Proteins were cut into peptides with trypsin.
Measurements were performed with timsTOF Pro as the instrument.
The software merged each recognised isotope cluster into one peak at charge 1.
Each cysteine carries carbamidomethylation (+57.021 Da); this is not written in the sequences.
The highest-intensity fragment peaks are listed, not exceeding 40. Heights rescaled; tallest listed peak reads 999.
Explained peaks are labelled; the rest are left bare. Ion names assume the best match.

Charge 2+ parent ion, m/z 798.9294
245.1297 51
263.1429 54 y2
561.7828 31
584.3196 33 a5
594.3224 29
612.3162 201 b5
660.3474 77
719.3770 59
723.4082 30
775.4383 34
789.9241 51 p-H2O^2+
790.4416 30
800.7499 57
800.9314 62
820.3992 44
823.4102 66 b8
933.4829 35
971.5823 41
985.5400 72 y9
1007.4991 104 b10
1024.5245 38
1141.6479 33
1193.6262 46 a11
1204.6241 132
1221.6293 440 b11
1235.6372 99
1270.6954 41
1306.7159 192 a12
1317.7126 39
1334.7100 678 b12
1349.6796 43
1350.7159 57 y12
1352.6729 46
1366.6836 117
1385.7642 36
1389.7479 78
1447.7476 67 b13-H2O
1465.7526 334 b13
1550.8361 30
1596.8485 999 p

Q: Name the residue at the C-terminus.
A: It is leucine or isoleucine (L/I).

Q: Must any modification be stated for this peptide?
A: Yes. To report: hydroxyisobutyrylation on K11.

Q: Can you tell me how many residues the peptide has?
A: Number of residues: 14.

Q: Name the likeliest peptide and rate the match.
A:
#1 FVDLHPGGPSK(hib)LML [very likely]

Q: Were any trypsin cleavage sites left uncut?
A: None were missed.